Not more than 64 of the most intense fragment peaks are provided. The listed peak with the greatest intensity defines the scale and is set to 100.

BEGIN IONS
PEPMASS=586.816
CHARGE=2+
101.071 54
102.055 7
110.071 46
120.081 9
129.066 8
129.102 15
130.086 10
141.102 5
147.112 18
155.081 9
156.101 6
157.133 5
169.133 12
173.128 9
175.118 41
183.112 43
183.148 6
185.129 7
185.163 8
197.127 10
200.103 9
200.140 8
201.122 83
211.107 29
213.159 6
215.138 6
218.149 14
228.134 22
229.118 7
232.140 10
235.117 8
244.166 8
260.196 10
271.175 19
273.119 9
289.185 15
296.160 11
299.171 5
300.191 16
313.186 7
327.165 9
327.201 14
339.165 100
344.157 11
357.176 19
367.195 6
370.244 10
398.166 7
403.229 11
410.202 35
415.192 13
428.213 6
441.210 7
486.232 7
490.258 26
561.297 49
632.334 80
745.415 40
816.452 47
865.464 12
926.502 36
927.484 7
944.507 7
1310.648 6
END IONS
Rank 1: EVQALAASNAAK (confidence 99%)
Elemental formula: C49H85N15O18
Share of listed intensity explained: 70%
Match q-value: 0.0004
Order not fixed by the main ion series: E1-V2
Assigned peaks: 147.11 = y1 +K | 218.15 = y2 +A | 289.19 = y3 +A | 403.23 = y4 +N | 490.26 = y5 +S | 561.30 = y6 +A | 632.33 = y7 +A | 745.42 = y8 +L | 816.45 = y9 +A | 944.51 = y10 +Q | 229.12 = b2 +EV | 357.18 = b3 +Q | 428.21 = b4 +A | 129.10 = y1-H2O | 130.09 = y1-NH3 | 200.14 = y2-H2O | 271.18 = y3-H2O | 926.50 = y10-H2O | 927.48 = y10-NH3 | 211.11 = b2-H2O | 339.17 = b3-H2O | 410.20 = b4-H2O | 102.06 = a1 | 201.12 = a2 | 157.13 = internal-AL-CO | 185.13 = internal-AL | 200.10 = internal-QA | 228.13 = internal-VQ | 273.12 = internal-ASN | 299.17 = internal-VQA | 313.19 = internal-QAL | 327.20 = internal-ALAA | 344.16 = internal-AASN | 101.07 = imm(Q)

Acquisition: The enzyme used for digestion was trypsin. Instrument used: Q Exactive. Fragments with a clear isotope pattern were recalculated as singly charged ions.